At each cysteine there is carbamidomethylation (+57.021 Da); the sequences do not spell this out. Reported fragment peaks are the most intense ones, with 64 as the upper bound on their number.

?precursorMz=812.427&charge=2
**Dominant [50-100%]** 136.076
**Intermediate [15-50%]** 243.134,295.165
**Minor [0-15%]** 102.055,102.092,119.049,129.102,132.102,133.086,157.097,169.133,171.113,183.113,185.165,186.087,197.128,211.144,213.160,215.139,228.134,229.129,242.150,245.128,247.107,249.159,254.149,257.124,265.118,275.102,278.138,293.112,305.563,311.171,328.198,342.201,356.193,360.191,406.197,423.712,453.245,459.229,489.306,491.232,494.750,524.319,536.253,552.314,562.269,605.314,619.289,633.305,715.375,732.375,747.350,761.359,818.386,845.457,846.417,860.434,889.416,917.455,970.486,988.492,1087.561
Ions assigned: 132.102 -> y1 +L; 295.165 -> y2 +Y; 157.097 -> b2 +VG; 228.134 -> b3 +A; 356.193 -> b5 +GA; 453.245 -> b6 +P; 552.314 -> b7 +V; 715.375 -> b8 +Y; 846.417 -> b9 +M; 917.455 -> b10 +A; 988.492 -> b11 +A; 1087.561 -> b12 +V; 406.197 -> y3-H2O; 970.486 -> b11-H2O; 129.102 -> a2; 328.198 -> a5; 524.319 -> a7; 169.133 -> internal PV-CO; 171.113 -> internal AV; 185.165 -> internal VL-CO; 186.087 -> internal GAG; 197.128 -> internal PV; 213.160 -> internal VL; 215.139 -> internal LE-CO; 242.150 -> internal AAV; 243.134 -> internal LE; 257.124 -> internal GAGA; 265.118 -> internal EY-CO; 275.102 -> internal EY-H2O; 293.112 -> internal EY; 342.201 -> internal VLE; 360.191 -> internal PVY; 491.232 -> internal PVYM; 562.269 -> internal PVYMA; 633.305 -> internal PVYMAA; 102.055 -> imm. E; 136.076 -> imm. Y
Putative peptide: VGAGAPVYMAAVLEYL (confidence 99%)
PTMs: none
Molecular formula: C76H118N16O21S
Monoisotopic mass: 1622.8378 Da
Intensity explained: 78%
Bonds covered: 12 of 15

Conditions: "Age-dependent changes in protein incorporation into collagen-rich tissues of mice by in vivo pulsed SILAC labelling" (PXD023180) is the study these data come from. The sample analysed here came from Mus musculus. Experimental condition: treatment: pulsed SILAC heavy lysine diet. Cleavage enzyme: trypsin. Acquired with HCD fragmentation.